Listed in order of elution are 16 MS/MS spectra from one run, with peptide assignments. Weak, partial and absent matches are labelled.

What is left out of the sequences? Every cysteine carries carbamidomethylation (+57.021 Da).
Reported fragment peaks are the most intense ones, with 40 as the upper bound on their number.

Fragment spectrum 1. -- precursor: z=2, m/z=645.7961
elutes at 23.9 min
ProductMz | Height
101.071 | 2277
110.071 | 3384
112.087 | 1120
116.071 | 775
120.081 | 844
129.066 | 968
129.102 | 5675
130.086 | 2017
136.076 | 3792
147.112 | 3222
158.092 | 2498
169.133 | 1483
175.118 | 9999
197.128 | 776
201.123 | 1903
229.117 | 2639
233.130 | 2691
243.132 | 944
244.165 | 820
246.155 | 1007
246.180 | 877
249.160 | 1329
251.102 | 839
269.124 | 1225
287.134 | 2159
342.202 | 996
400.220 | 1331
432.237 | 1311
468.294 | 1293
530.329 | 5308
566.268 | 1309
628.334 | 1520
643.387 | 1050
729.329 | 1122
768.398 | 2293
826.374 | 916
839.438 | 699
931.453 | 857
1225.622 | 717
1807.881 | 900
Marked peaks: 101.071 -> immonium Q, 110.071 -> immonium H, 129.102 -> y1-H2O+, 130.086 -> y1-NH3+, 147.112 -> y1+
Candidate: MLQDM(+15.99)ATHAEK 0.45; else M(+15.99)LQDMATHAEK 0.15

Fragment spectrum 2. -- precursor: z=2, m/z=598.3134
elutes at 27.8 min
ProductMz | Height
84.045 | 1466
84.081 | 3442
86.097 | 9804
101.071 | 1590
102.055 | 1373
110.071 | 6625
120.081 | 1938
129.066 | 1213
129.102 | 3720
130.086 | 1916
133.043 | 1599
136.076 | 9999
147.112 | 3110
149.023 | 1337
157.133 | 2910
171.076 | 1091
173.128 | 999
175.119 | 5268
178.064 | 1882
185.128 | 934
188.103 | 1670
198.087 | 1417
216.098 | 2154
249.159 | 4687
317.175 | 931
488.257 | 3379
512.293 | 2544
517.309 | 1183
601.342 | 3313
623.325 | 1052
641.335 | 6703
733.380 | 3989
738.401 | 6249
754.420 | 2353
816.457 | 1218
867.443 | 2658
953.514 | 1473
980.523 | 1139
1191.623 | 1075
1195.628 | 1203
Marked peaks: 84.045 -> immonium E-H2O, 86.097 -> immonium L/I, 101.071 -> immonium Q, 102.055 -> immonium E, 110.071 -> immonium H, 175.119 -> y1+, 188.103 -> a2+, 198.087 -> b2-H2O+, 216.098 -> b2+, 488.257 -> y4+, 601.342 -> y5+, 738.401 -> y6+, 867.443 -> y7+, 980.523 -> y8+
Candidate: NTLEHLANQR 0.99
Residues whose order the peaks leave open: N1-T2, A7-Q9

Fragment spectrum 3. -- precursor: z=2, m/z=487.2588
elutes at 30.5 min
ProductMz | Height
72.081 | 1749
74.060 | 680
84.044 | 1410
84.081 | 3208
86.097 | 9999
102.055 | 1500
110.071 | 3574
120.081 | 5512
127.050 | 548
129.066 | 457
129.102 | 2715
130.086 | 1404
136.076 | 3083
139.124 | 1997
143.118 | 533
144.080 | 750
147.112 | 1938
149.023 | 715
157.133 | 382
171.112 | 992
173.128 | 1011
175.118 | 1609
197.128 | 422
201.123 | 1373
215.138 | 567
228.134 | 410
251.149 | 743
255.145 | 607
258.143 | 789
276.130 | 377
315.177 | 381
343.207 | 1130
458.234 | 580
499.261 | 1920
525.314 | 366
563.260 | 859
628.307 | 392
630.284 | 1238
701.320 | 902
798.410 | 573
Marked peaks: 84.044 -> immonium Q-NH3, 84.081 -> immonium K-NH3, 86.097 -> immonium L/I, 110.071 -> immonium H, 129.102 -> y1-H2O+, 130.086 -> y1-NH3+, 136.076 -> immonium Y, 147.112 -> y1+, 258.143 -> y2-NH3+, 525.314 -> y4+
Candidate: GDYIHLQK 0.90
Residues whose order the peaks leave open: G1-I4, H5-Q7

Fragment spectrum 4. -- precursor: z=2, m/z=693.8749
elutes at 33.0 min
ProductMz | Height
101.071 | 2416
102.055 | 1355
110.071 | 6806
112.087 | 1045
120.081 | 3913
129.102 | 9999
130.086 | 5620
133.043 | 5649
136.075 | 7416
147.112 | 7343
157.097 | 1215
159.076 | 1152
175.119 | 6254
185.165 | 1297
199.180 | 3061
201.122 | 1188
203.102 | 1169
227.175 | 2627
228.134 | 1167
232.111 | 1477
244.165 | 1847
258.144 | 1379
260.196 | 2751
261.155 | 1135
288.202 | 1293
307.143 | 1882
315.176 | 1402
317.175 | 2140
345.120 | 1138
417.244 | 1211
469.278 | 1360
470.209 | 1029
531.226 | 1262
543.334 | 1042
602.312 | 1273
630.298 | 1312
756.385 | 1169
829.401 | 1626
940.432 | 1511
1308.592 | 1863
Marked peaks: 101.071 -> immonium Q, 110.071 -> immonium H, 129.102 -> y1-H2O+, 130.086 -> y1-NH3+, 133.043 -> immonium C(cam), 147.112 -> y1+, 203.102 -> b2+, 260.196 -> y2+, 345.120 -> b3-H2O+
Candidate: TTCVQSHTVILK 0.90
Residues whose order the peaks leave open: C3-I10

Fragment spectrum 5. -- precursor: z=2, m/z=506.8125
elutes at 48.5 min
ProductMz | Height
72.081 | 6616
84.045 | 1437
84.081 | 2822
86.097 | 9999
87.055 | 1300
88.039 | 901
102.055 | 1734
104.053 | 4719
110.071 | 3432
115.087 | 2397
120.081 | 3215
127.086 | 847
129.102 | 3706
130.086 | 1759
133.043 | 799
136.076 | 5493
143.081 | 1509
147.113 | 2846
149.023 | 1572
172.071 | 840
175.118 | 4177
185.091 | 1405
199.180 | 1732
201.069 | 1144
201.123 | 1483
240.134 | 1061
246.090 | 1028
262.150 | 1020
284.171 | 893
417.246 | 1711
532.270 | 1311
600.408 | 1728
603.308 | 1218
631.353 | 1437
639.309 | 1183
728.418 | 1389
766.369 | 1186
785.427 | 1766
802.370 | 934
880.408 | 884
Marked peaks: 72.081 -> immonium V, 84.081 -> immonium K-NH3, 86.097 -> immonium L/I, 87.055 -> immonium N, 115.087 -> a2+, 129.102 -> y1-H2O+, 130.086 -> y1-NH3+, 143.081 -> b2+, 147.113 -> y1+, 600.408 -> y6+
Candidate: AANGVVLAAVK 0.90
Residues whose order the peaks leave open: N3-V5, V6-V10

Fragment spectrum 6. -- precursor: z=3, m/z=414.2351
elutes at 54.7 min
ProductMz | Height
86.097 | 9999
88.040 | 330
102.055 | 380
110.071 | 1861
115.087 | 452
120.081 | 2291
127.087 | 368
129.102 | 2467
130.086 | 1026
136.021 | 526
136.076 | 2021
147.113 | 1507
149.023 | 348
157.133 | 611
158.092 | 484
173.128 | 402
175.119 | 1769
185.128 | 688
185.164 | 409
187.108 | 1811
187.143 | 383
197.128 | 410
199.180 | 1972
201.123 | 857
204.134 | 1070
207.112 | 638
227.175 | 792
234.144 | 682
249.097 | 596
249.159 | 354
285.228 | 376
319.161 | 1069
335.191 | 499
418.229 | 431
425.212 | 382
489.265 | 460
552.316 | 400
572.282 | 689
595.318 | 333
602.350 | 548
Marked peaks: 86.097 -> immonium L/I, 88.040 -> a1+, 110.071 -> immonium H, 129.102 -> y1-H2O+, 130.086 -> y1-NH3+, 147.113 -> y1+, 173.128 -> int TV-CO, 187.108 -> a2+, 201.123 -> int TV, 234.144 -> y2+, 335.191 -> y3+
Candidate: DVQHLTVLTSK 0.90
Residues whose order the peaks leave open: D1-L8

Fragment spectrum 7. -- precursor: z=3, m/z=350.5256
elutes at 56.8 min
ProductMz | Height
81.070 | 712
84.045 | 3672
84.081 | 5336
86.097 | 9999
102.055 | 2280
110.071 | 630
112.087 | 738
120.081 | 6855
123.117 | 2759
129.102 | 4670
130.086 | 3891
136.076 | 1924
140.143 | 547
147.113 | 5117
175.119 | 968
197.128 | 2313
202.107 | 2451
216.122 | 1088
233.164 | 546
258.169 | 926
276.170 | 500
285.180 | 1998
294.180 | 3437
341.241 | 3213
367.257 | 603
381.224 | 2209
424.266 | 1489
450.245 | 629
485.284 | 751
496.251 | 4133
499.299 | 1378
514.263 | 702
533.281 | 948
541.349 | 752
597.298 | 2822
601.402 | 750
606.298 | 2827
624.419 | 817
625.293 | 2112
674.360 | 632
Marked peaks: 84.045 -> immonium E-H2O, 84.081 -> immonium K-NH3, 86.097 -> immonium L/I, 102.055 -> a1+, 112.087 -> immonium R-NH3, 120.081 -> immonium F, 129.102 -> y1-H2O+, 130.086 -> y1-NH3+, 147.113 -> y1+, 276.170 -> y2-H2O+, 294.180 -> y2+, 381.224 -> b3-H2O+, 496.251 -> b4-H2O+, 514.263 -> b4+, 625.293 -> b5-H2O+
Candidate: ELRDELFK 0.90
Residues whose order the peaks leave open: E1-D4, E5-L6

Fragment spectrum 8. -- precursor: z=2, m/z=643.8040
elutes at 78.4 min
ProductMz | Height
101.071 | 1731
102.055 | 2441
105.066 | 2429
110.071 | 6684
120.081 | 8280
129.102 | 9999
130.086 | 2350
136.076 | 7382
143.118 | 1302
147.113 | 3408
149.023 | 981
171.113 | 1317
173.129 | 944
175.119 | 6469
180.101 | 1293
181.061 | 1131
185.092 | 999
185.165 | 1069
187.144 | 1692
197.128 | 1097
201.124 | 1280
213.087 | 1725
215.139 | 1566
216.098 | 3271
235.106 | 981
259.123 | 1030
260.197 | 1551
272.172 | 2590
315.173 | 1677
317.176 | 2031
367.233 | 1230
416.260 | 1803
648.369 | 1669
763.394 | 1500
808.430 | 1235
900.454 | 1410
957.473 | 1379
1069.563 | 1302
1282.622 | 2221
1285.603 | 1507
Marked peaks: 120.081 -> immonium F, 136.076 -> immonium Y, 175.119 -> y1+, 235.106 -> a2+, 808.430 -> y7+
Candidate: FDTDGNYLVSR 0.60
Probably co-isolated: SQLM(+15.99)SSPDLGHDLSSVSR (3+, m/z 644.64): 216.098 -> b2+, 648.369 -> y6+, 763.394 -> y7+, 900.454 -> y8+, 957.473 -> y9+

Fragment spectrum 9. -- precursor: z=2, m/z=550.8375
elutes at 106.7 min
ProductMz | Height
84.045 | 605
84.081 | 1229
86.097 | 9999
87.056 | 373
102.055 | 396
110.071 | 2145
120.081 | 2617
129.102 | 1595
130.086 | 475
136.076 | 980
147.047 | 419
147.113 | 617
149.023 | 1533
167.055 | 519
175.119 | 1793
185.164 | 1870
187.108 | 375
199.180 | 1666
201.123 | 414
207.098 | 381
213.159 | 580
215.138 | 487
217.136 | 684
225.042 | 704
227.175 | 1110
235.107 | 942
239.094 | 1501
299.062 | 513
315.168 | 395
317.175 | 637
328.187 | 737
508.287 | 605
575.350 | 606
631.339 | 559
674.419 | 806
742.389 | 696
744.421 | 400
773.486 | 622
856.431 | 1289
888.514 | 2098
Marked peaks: 86.097 -> immonium L/I, 175.119 -> y1+, 185.164 -> a2+, 187.108 -> int SV, 201.123 -> int VT, 213.159 -> b2+, 328.187 -> b3+, 575.350 -> y5+, 674.419 -> y6+, 773.486 -> y7+, 888.514 -> y8+
Candidate: IVDVVTSVLR 0.99
Residues whose order the peaks leave open: I1-V2, T6-L9

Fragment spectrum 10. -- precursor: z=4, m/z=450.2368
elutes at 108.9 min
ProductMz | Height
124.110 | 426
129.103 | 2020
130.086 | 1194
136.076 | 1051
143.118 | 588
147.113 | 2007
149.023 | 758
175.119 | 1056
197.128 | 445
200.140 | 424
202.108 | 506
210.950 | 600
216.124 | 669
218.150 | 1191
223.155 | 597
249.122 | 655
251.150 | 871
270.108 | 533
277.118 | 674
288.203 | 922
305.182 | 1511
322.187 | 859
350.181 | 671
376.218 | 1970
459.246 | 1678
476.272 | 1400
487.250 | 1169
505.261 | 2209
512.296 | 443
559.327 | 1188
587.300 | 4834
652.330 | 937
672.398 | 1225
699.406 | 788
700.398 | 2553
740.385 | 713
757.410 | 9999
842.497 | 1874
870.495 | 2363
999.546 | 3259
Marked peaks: 129.103 -> y1-H2O+, 130.086 -> y1-NH3+, 147.113 -> y1+, 200.140 -> y2-H2O+, 218.150 -> y2+, 223.155 -> a2+, 249.122 -> int EF-CO, 251.150 -> b2+, 277.118 -> int EF, 305.182 -> y3+, 322.187 -> b3+, 376.218 -> y4+, 459.246 -> b4+, 487.250 -> y5-H2O+, 505.261 -> y5+, 587.300 -> b5+, 652.330 -> y6+, 740.385 -> b7-NH3+, 757.410 -> b7+, 842.497 -> a8+, 870.495 -> b8+, 999.546 -> b9+
Candidate: HLAHQLGLEFFEASAK 0.99
Residues whose order the peaks leave open: H1-L2, L6-G7

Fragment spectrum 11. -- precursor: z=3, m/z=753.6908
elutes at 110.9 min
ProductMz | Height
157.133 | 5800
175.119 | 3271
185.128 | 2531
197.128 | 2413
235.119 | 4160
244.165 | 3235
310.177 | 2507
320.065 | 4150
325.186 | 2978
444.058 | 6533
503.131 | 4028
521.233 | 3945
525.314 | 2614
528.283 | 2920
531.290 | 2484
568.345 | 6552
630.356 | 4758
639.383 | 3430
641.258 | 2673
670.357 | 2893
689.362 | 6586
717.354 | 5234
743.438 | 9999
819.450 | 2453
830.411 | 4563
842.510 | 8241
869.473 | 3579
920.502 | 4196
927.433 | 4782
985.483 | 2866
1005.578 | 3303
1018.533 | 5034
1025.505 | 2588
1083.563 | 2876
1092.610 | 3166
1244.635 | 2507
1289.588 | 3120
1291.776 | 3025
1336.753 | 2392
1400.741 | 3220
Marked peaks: 157.133 -> a2+, 185.128 -> b2+, 310.177 -> y2+, 528.283 -> y4+, 670.357 -> y6+, 927.433 -> y8+, 1025.505 -> b10+
Candidate: AIISPHAGYDYSGPCAAFAYK 0.90
Residues whose order the peaks leave open: A1-I2, I3-D10, Y11-G13, P14-C15, F18-A19, Y20-K21

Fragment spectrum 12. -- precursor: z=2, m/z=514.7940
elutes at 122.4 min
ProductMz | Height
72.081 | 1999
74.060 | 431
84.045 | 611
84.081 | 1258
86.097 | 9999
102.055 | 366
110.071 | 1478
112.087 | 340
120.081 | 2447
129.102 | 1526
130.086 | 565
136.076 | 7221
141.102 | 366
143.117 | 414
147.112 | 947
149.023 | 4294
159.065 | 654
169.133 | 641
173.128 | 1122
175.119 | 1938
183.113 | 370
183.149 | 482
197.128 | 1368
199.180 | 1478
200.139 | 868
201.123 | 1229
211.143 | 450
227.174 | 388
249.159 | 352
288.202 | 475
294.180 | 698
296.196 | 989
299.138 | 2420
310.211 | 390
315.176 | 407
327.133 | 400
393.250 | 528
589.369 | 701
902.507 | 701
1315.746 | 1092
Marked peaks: 72.081 -> immonium V, 84.081 -> immonium K-NH3, 86.097 -> immonium L/I, 120.081 -> immonium F, 129.102 -> y1-H2O+, 130.086 -> y1-NH3+, 136.076 -> immonium Y, 147.112 -> y1+, 169.133 -> int PV-CO, 183.149 -> int LP-CO, 197.128 -> int PV, 211.143 -> int LP, 294.180 -> y2+, 296.196 -> int PVV, 299.138 -> a2+, 310.211 -> int LPV, 327.133 -> b2+, 393.250 -> y3+, 589.369 -> y5+
Candidate: YYLPVVFK 0.99
Residues whose order the peaks leave open: P4-V5

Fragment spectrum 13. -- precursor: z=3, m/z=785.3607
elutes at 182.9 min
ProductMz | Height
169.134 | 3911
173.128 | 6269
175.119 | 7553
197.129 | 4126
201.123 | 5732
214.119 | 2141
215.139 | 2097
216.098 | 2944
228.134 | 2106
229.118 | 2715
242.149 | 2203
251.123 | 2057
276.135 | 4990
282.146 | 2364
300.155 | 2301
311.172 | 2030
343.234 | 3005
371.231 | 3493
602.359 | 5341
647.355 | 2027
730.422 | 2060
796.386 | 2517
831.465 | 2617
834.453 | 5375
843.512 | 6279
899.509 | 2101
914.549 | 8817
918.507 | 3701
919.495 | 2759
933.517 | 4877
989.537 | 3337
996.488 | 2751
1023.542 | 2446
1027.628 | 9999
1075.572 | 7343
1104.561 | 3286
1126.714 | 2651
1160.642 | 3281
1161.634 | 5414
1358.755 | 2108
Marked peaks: 276.135 -> b3+, 371.231 -> y3-H2O+
Candidate: AGFLLCSMASSPCYYAWELK 0.60

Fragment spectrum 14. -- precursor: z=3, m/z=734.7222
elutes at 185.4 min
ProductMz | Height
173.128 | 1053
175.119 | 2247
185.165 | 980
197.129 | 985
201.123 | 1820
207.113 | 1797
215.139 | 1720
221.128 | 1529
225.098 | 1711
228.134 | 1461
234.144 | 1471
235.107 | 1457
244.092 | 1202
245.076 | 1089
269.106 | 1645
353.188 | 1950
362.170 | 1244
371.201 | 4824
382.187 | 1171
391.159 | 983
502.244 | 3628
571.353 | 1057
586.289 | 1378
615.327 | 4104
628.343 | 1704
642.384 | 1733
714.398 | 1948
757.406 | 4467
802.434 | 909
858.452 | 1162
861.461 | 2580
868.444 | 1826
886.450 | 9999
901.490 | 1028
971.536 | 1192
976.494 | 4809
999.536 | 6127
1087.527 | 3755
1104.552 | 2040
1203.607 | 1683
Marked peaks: 173.128 -> int SL-CO, 201.123 -> int SL, 225.098 -> int HS, 228.134 -> int VQ, 234.144 -> y2+, 244.092 -> int QD, 245.076 -> int DE, 269.106 -> int MH, 353.188 -> y3-H2O+, 362.170 -> int DFV, 371.201 -> y3+, 382.187 -> int LMH, 391.159 -> int QDF, 502.244 -> y4+, 571.353 -> b5+, 615.327 -> y5+, 642.384 -> b6+, 714.398 -> y6+, 757.406 -> b7+, 858.452 -> a8+, 861.461 -> y7+, 868.444 -> b8-H2O+, 886.450 -> b8+, 971.536 -> a9+, 976.494 -> y8+, 999.536 -> b9+, 1087.527 -> y9-NH3+, 1104.552 -> y9+, 1203.607 -> y10+
Candidate: KLESLADEIVQDFVLMHSK 0.99
Residues whose order the peaks leave open: K1-L5, S18-K19

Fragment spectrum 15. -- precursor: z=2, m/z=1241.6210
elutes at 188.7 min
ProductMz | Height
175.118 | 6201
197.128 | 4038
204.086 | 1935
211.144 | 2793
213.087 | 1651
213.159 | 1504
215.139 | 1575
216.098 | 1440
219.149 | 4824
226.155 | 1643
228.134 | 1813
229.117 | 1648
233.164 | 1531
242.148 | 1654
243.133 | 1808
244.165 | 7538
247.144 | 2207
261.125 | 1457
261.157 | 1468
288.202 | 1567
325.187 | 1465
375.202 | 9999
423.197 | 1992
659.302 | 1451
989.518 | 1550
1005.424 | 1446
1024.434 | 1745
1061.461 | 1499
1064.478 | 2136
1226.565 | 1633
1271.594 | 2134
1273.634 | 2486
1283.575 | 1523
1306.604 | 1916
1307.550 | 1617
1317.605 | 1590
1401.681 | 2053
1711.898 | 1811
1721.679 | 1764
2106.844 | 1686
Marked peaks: 219.149 -> a2+, 226.155 -> y2-H2O+, 244.165 -> y2+, 247.144 -> b2+, 325.187 -> int NLP, 375.202 -> b3+, 1401.681 -> y12+
Candidate: FVQIM(+15.99)GYLLEDDDTLELNLPK 0.60

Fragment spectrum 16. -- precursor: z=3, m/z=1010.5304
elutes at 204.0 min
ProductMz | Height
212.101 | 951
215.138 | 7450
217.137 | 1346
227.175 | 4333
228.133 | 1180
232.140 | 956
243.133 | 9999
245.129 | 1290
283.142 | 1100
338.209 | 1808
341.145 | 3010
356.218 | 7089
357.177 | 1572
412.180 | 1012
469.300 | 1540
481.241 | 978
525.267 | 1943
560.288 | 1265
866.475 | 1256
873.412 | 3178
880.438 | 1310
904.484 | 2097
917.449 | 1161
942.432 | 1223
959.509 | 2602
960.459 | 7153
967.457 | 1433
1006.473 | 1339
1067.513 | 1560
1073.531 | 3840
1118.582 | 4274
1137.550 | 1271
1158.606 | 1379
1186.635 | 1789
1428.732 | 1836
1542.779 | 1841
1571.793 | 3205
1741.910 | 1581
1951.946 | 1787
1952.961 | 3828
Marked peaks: 212.101 -> int PN, 215.138 -> a2+, 227.175 -> int II, 228.133 -> int LN, 243.133 -> b2+, 338.209 -> b3-H2O+, 341.145 -> int PNE, 356.218 -> b3+, 412.180 -> int PNEA, 469.300 -> b4+, 481.241 -> int LGFY, 525.267 -> int PNEAL, 560.288 -> y4+, 873.412 -> y7+, 942.432 -> y8-H2O+, 960.459 -> y8+, 1073.531 -> y9+, 1186.635 -> y10+, 1428.732 -> y12+, 1741.910 -> y15+, 1952.961 -> y17+
Candidate: EIILLGFYQPNEALNQLISNAQHEFK 0.90
Residues whose order the peaks leave open: E1-I2, L5-Q9, P10-N11, E12-L14, N15-Q16, N20-Q22, H23-K26

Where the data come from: Biological source: Schistosoma mansoni. Recorded for this sample: material: male head; time: adult, 45 days after mouse infection; sex: male. The protein sample was treated with trypsin for digestion.